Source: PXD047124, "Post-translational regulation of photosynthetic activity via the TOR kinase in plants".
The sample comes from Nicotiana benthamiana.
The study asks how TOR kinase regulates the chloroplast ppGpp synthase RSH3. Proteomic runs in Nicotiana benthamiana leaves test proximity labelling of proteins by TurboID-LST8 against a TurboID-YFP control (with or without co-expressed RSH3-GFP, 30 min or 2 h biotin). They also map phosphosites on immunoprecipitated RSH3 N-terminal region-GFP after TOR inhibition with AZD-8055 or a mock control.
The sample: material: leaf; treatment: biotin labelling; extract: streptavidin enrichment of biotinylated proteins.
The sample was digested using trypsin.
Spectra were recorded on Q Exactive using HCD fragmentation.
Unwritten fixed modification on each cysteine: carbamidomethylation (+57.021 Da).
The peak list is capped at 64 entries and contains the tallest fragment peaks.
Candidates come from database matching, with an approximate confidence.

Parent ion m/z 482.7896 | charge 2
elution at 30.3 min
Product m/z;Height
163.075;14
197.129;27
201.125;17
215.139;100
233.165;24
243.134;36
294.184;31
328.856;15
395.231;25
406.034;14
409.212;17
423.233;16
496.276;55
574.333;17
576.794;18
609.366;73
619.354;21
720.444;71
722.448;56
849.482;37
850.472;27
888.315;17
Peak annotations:
294.184 y2 +FK
395.231 y3 +T
496.276 y4 +T
609.366 y5 +L
722.448 y6 +I
243.134 b2 +EL
215.139 a2
Potential peptides:
* ELILTTFK, probability 99%
Modified residues: none
Calculated mass: 963.5641 Da
Precursor error: +0.6 ppm
Neutral mass: 963.565 Da